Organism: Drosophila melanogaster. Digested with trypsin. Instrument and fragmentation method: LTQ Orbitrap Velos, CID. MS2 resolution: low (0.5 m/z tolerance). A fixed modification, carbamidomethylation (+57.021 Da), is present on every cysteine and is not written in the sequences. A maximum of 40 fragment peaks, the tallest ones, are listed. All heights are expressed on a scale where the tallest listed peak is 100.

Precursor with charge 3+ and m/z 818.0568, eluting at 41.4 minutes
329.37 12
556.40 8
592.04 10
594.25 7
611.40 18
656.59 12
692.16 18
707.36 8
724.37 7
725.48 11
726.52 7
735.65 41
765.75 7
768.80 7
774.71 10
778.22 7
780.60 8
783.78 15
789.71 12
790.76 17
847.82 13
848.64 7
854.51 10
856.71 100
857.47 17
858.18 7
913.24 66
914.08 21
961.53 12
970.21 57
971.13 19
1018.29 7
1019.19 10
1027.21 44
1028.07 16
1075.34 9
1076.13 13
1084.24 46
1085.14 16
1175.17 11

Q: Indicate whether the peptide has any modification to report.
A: The answer is no.

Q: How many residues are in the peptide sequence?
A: Length: 24 residues.

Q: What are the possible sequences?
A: NGNNNNLNQSAEAGSIENPGKPGR (confidence 0.99)

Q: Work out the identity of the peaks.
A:
329.37 y3
556.40 y11²⁺
592.04 y12²⁺
594.25 y6-NH3
611.40 y6
656.59 y13²⁺
692.16 y14²⁺
707.36 y7-H2O
724.37 b7-NH3
725.48 y7
735.65 y15²⁺
854.51 y8
856.71 y17²⁺
913.24 y18²⁺
970.21 y19²⁺ or b19²⁺
1018.29 y20-H2O²⁺
1027.21 y20²⁺
1084.24 y21²⁺

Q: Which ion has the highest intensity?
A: m/z 856.71, ion y17²⁺, the last 17 residues (NQSAEAGSIENPGKPGR), charge 2+.